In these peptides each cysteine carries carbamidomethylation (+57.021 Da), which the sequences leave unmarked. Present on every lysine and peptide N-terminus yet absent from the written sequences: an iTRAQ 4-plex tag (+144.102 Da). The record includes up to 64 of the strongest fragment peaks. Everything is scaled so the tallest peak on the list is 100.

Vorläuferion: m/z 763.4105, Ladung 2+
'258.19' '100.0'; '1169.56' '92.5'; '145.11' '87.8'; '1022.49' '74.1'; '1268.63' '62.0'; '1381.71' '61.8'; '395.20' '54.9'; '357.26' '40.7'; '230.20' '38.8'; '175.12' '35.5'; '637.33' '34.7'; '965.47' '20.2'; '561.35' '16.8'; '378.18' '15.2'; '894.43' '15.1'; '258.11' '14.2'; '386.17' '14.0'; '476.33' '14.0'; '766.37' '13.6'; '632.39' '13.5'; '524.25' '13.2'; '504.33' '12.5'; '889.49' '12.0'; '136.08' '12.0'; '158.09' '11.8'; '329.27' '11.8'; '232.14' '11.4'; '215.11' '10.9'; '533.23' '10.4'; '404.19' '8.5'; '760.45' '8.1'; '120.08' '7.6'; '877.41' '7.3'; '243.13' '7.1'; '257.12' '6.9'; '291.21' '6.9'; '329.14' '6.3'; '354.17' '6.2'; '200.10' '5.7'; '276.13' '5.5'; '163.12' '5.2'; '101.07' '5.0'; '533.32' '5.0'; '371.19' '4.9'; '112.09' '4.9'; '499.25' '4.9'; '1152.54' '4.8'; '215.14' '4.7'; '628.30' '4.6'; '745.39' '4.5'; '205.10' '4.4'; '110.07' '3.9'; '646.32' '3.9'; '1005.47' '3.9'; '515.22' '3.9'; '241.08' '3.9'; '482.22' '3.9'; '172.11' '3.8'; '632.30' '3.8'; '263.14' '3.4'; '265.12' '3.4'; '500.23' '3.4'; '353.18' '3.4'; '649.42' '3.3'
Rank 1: LVFGAQEIEYGR, probability 99%
Modified residues: only the fixed ones
Calculated mass: 1524.8058 Da
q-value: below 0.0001
Organism: Mus musculus
Observed mass: 1524.806 Da
Residues whose order the peaks leave open: none
Peak identities: y1 175.12, y2 232.14, y3 395.20, y4 524.25, y5 637.33, y6 766.37, y7 894.43, y8 965.47, y9 1022.49, y10 1169.56, y11 1268.63, b1 258.19, b2 357.26, b3 504.33, b4 561.35, b5 632.39, b6 760.45, b7 889.49, y1-NH3 158.09, y2-NH3 215.11, y3-NH3 378.18, y7-NH3 877.41, y9-NH3 1005.47, y10-NH3 1152.54, a1 230.20, a2 329.27, a3 476.33, internal AQ-CO 172.11, internal AQ 200.10, internal FG 205.10, internal EI-CO 215.14, internal EI 243.13, internal GAQ 257.12, internal QE 258.11, internal FGA 276.13, internal AQE 329.14, internal QEI-H2O 353.18, internal QEI 371.19, internal GAQE 386.17, internal FGAQ 404.19, internal QEIE 500.23, imm Q 101.07, imm R-NH3 112.09, imm F 120.08, imm Y 136.08, tag ion 145.11

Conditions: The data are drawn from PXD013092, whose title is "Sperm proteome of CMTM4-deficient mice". Species sampled: Mus musculus. Sample conditions: material: sperm; itraq mix: Cmtm4 knockout and wild type. Digestion: trypsin. Acquisition instrument: Q Exactive.